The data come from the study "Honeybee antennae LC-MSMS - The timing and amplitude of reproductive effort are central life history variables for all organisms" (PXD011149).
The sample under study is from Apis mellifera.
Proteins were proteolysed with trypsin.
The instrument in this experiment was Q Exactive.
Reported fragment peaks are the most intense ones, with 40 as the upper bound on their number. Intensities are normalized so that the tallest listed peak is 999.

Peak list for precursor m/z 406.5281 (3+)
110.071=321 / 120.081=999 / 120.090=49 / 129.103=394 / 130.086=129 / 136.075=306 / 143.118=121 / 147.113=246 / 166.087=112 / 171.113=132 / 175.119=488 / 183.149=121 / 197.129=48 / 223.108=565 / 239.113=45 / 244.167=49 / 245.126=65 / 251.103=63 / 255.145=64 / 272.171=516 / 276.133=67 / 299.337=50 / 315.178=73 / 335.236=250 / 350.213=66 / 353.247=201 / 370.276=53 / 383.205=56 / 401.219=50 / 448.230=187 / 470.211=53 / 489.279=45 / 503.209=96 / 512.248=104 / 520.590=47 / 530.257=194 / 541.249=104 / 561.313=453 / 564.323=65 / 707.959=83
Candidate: GGHFAAFEEPR (confidence 99%)
Modified residues: none | Calculated mass: 1216.5625 Da | Share of listed intensity explained: 43% | Organism: Apis mellifera | Observed mass: 1216.562 Da
Identified fragments:
ion	m/z
imm F	120.081
y_2	272.171
y_1	175.119
imm H	110.071
y_4	530.257
y_4-H2O	512.248
b_6	541.249
FEEP internal	503.209
y_2-NH3	255.145
y_3-H2O	383.205
b_5	470.211
y_3	401.219